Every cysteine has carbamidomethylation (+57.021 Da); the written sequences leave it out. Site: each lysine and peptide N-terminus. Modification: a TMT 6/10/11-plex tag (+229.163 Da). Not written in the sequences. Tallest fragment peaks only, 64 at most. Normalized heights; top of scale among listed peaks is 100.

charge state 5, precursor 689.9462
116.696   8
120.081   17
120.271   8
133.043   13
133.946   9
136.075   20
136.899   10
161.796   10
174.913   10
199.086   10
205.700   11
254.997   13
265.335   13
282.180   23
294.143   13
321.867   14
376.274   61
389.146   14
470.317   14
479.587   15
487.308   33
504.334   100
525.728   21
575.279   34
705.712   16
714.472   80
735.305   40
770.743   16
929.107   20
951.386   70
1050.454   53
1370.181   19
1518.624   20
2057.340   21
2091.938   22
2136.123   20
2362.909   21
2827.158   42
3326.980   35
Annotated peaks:
y1 376.274
y2 504.334
y4 714.472
b3 575.279
b4 735.305
b6 951.386
b7 1050.454
y2-NH3 487.308
LPA internal 282.180
LDC internal 389.146
imm(F) 120.081
imm(C(cam)) 133.043
imm(Y) 136.075
Rank 1: QCGCSEVYLDCLQTFLPALSCPLQK, probability 90%
PTMs: only the fixed ones
Elemental formula: C144[13C]8H243N35[15N]2O45S4
Theoretical neutral mass: 3444.6956 Da
Precursor mass error: -0.3 ppm
Intensity explained: 56%
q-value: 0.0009
Measured neutral mass: 3444.695 Da
Residues the ladder does not order: Q1-G3, S5-E6, Y8-C21, P22-L23

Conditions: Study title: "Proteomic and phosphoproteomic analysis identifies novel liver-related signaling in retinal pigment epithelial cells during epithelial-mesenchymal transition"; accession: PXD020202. Organism(s): Homo sapiens. Experimental condition: strain: hiPSC-derived retinal pigment epithelium (from IMR-90 fibroblast iPSCs); material: cells. enzyme=trypsin. Measured on Q Exactive. The software merged each recognised isotope cluster into one peak at charge 1.